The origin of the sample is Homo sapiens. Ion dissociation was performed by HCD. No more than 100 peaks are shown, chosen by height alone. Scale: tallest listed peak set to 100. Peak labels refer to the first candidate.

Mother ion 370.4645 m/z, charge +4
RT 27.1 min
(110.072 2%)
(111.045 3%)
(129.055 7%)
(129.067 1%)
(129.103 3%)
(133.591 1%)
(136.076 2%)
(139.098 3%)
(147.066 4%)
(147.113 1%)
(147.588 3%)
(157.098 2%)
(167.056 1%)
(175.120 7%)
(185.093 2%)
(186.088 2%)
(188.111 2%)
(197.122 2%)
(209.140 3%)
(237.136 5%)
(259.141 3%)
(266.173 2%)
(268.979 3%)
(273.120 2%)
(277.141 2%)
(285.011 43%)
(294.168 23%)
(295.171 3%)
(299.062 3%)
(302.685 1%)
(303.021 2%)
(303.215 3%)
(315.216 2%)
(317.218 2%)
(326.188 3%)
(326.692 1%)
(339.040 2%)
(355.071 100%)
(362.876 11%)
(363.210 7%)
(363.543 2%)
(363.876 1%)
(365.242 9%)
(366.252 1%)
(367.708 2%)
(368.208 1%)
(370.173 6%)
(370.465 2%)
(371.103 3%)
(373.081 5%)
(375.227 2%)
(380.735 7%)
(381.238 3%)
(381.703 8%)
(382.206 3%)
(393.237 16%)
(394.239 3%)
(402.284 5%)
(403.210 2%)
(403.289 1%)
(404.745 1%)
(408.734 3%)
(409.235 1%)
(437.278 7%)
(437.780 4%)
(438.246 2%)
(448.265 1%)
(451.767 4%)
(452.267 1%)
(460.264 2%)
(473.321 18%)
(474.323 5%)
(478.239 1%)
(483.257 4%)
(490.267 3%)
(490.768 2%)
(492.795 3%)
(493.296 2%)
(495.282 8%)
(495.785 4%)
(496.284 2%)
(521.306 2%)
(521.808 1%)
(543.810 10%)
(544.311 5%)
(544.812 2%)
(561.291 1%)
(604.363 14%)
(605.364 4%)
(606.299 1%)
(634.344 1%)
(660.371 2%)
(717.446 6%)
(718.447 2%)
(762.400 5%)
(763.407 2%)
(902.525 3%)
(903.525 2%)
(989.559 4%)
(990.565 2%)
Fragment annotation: 175.120 -> y1 +R, 303.215 -> y2 +K, 402.284 -> y3 +V, 473.321 -> y4 +A, 604.363 -> y5 +M, 302.685 -> y5 2+, 717.446 -> y6 +I, 902.525 -> y8 +GQ, 451.767 -> y8 2+, 989.559 -> y9 +S, 495.282 -> y9 2+, 543.810 -> y10 2+ +P, 362.876 -> y10 3+, 294.168 -> b2 +RH, 147.588 -> b2 2+, 393.237 -> b3 +V, 197.122 -> b3 2+, 634.344 -> b6 +PSG, 762.400 -> b7 +Q, 381.703 -> b7 2+, 438.246 -> b8 2+ +I, 277.141 -> b2-NH3, 375.227 -> b3-H2O, 237.136 -> b4-NH3 2+, 266.173 -> a2, 365.242 -> a3, 370.465 -> parent 4+, 157.098 -> internal PS-CO, 185.093 -> internal PS, 186.088 -> internal GQ, 273.120 -> internal SGQ, 370.173 -> internal PSGQ, 483.257 -> internal PSGQI, 110.072 -> Imm-H, 295.171 -> b2 isotope, 363.210 -> y10 3+ isotope, 363.543 -> y10 3+ 2nd isotope, 363.876 -> y10 3+ 3rd isotope, 382.206 -> b7 2+ isotope, 394.239 -> b3 isotope, 403.289 -> y3 isotope, 452.267 -> y8 2+ isotope, 474.323 -> y4 isotope, 495.785 -> y9 2+ isotope, 496.284 -> y9 2+ 2nd isotope, 544.311 -> y10 2+ isotope, 544.812 -> y10 2+ 2nd isotope, 605.364 -> y5 isotope, 718.447 -> y6 isotope, 763.407 -> b7 isotope, 903.525 -> y8 isotope, 990.565 -> y9 isotope
Peptide call: RHVPSGQIMAVKR
P(correct): 99%
Precursor mass error: -0.7 ppm | Matched intensity: 49% | Backbone bonds with an ion: 11 of 12 | From protein: Dual specificity mitogen-activated protein kinase kinase 6 (MAP2K6, P52564) | Protein positions: 71-83 | Taxon: Homo sapiens | Residues the ladder does not order: R1-H2